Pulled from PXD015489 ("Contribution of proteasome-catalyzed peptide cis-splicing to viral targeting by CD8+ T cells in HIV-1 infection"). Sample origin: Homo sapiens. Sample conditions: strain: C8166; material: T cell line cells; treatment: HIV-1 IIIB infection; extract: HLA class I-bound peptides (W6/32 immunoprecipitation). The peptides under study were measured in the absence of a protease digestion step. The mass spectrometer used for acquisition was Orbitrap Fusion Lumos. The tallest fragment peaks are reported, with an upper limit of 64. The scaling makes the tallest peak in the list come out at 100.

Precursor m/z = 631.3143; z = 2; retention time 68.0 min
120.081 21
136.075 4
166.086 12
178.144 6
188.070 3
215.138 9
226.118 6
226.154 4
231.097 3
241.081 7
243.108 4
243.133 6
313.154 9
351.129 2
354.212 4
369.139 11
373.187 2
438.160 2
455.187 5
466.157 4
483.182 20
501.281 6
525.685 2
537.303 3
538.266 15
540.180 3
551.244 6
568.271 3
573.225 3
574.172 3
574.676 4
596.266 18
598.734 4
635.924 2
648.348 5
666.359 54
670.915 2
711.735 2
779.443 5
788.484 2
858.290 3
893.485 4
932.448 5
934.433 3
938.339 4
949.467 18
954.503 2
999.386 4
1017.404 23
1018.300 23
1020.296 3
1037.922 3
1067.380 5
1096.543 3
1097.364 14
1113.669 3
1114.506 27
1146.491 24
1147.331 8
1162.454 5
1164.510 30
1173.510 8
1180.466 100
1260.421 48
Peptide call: [Gln->pyro-Glu]-QEQNIKPQFF
Certainty: 99%
Close rivals: nothing close
PTMs: cyclisation to pyroglutamate on the N-terminus | Chemical formula: C59H84N14O17 | Precursor mass error: +0.1 ppm | Matched intensity: 35% | Source protein: TBC1 domain family member 13 (TBC1D13, Q9NVG8) | Position in protein: 307-316 | Taxon: Homo sapiens | Observed mass: 1260.614 Da | Stretches of unproven order: Q1-E2, P7-Q8
Annotation: 120.081 Imm-F; 166.086 y(1); 241.081 b(2); 313.154 y(2); 351.129 b(3)-H2O; 354.212 int(KPQ); 369.139 b(3); 373.187 int(PQF); 455.187 a(4); 466.157 b(4)-NH3; 483.182 b(4); 501.281 int(KPQF); 538.266 y(4); 568.271 a(5); 596.266 b(5); 666.359 y(5); 779.443 y(6); 893.485 y(7); 932.448 b(8)-NH3; 949.467 b(8); 1096.543 b(9)